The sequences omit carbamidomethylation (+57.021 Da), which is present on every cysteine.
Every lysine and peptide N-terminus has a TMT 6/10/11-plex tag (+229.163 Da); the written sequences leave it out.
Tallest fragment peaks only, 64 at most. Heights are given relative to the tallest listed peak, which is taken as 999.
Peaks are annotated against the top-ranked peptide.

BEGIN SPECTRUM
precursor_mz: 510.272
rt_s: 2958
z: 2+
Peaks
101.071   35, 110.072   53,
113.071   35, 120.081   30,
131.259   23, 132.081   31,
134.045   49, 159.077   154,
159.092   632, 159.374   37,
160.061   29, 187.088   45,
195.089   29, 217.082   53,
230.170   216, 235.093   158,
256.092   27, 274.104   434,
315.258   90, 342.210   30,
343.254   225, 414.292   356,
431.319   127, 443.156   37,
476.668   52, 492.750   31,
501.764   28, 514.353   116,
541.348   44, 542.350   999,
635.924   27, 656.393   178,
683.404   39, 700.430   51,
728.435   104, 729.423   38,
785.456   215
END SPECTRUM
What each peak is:
134.045 y1
235.093 y2
343.254 b1
414.292 b2
542.350 b3
728.435 b4
785.456 b5
217.082 y2-H2O
274.104 y3-H2O
315.258 a1
514.353 a3
501.764 parent-NH3++
159.077 internal GT
101.071 Imm-Q
159.092 Imm-W
230.170 whole tag
Sequence: IAQWGTD [secure]
Formula: C43[13C]4H71N10[15N]O14; Matched intensity: 80%; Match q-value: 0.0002; Protein match: Glutathione S-transferase Mu 3 (Gstm3, P19639)

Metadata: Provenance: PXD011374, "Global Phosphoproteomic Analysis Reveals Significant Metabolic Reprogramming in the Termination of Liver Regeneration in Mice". Source species: Mus musculus. The sample: material: liver; extract: phosphopeptides (IMAC enrichment). Enzymatic digestion was performed using trypsin. The fragmentation method was HCD, and the measurements were made on Q Exactive Plus.